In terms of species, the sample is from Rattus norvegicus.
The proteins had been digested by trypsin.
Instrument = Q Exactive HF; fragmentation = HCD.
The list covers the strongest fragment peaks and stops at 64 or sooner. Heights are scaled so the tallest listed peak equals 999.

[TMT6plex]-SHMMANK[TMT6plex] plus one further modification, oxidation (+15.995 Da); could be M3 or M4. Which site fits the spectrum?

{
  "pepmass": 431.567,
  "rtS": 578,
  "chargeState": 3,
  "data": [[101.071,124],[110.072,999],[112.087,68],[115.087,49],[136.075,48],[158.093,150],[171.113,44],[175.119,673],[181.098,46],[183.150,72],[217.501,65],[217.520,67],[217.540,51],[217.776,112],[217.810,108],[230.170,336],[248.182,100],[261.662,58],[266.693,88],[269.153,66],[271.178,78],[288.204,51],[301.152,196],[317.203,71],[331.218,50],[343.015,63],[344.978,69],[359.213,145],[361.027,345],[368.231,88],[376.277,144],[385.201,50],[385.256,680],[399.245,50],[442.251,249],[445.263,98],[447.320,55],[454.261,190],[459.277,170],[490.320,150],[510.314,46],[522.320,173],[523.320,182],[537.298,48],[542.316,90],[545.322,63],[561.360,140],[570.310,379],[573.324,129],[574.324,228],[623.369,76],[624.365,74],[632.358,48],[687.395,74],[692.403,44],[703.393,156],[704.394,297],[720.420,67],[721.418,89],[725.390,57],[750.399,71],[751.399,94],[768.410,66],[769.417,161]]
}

The modification sits at M3, so the peptide is [TMT6plex]-SHM[Oxidation]MANK[TMT6plex]. The signal assigned to b3++ at 301.152 and y4 at 692.403 is compatible with M3 and not with M4.

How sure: firm
Matched peaks:
* 376.277 = y1 +K[TMT6plex]
* 490.320 = y2 +N
* 561.360 = y3 +A
* 692.403 = y4 +M
* 317.203 = b1 +[TMT6plex]-S
* 454.261 = b2 +H
* 301.152 = b3++ +M[Oxidation]
* 537.298 = b3-CH4SO
* 110.072 = Imm-H
* 230.170 = tag ion